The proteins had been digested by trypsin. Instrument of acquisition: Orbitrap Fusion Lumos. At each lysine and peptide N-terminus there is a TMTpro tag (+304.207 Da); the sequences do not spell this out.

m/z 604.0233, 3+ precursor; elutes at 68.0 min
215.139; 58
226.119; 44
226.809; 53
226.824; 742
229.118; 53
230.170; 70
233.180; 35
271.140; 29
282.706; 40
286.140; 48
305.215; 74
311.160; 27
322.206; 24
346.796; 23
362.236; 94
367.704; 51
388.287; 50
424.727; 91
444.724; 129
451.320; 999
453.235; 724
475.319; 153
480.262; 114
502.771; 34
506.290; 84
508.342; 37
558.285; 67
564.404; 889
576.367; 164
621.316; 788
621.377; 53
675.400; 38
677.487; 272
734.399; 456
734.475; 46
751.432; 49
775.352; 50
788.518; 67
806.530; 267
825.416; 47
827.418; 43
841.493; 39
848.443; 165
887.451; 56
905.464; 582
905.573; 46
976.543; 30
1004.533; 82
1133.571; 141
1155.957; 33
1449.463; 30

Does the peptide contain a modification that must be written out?
No, none to report.

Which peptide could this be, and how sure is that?
GSGDLNGVEIIK - 99%

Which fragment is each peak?
mz,ion
229.118,int DL
271.140,int NGV
282.706,y2²⁺
286.140,int GDL
305.215,tag ion
362.236,b1
451.320,y1
506.290,b3
564.404,y2
621.316,b4
677.487,y3
734.399,b5
788.518,y4-H2O
806.530,y4
848.443,b6
887.451,b7-H2O
905.464,b7
976.543,a8
1004.533,b8
1133.571,b9

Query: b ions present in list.
b1, b3, b4, b5, b6, b7, b8 and b9.